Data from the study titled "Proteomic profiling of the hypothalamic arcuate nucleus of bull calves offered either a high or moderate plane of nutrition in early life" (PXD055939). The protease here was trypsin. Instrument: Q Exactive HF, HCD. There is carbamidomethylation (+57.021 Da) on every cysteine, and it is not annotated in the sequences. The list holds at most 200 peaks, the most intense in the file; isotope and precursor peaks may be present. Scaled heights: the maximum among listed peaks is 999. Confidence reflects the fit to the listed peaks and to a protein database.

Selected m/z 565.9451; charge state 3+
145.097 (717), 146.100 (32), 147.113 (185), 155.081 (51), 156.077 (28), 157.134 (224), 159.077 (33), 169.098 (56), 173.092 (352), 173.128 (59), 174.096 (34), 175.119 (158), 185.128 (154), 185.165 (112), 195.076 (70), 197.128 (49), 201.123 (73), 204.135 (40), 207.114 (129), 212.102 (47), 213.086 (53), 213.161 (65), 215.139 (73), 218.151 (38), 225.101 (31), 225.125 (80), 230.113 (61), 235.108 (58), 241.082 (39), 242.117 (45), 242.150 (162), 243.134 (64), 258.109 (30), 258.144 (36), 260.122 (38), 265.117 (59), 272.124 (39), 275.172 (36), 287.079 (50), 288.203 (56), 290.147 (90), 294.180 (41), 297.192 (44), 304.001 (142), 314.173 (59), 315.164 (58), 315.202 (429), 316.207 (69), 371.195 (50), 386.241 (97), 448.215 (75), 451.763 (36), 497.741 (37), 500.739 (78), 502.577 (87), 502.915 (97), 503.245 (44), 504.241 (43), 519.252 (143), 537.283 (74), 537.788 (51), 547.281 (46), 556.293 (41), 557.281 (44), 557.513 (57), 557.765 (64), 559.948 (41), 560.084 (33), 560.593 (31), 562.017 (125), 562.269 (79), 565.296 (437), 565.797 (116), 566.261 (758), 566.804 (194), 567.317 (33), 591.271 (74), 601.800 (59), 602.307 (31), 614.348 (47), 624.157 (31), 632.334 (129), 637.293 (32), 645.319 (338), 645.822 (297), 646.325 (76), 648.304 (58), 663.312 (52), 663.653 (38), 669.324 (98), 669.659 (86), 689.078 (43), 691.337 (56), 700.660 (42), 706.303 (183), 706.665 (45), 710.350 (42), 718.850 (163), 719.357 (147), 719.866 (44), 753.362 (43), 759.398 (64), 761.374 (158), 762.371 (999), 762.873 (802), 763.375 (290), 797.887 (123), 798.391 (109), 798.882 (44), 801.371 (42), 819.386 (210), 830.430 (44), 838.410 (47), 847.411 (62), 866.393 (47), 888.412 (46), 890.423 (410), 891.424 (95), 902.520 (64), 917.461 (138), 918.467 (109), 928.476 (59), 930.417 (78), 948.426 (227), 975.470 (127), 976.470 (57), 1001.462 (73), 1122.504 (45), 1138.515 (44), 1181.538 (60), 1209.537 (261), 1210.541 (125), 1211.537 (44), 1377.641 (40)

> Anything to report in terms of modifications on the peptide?
No, there is none to report.

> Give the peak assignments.
- y14++, 762.37
- y14++ M+1, 762.87
- a2+, 145.10
- y3+, 315.20
- b2+, 173.09
- y12++, 645.32
- y12++ M+1, 645.82
- y14++ M+2, 763.38
- y1+, 147.11
- y13++, 718.85
- y13++ M+1, 719.36
- y15++, 797.89
- y15++ M+1, 798.39
- y4+, 386.24
- y12++ M+2, 646.33
- y10++, 537.28
- y2-NH3+, 201.12
- y3+ M+1, 316.21
- y11++, 601.80
- y10++ M+1, 537.79
- b2-H2O+, 155.08
- a8+, 838.41
- b8+, 866.39
- y6+, 614.35
- b3-H2O+, 242.12
- y8+, 830.43
- y3-H2O+, 297.19
- y14-H2O++, 753.36
- y13-NH3++, 710.35
- p-H2O+++, 559.95
- y2+, 218.15
- b3+, 260.12
- b2+ M+1, 174.10
- a2+ M+1, 146.10
- y11++ M+1, 602.31

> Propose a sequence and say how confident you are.
TASFSESRTDEVAPAK
Probability: 99%

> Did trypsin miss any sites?
1 missed: after R8.

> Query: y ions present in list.
y1, y2, y3, y4, y6, y8, y10, y11, y12, y13, y14 and y15.

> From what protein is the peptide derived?
ATP-citrate synthase (ACLY, Q32PF2), residues 453 to 468.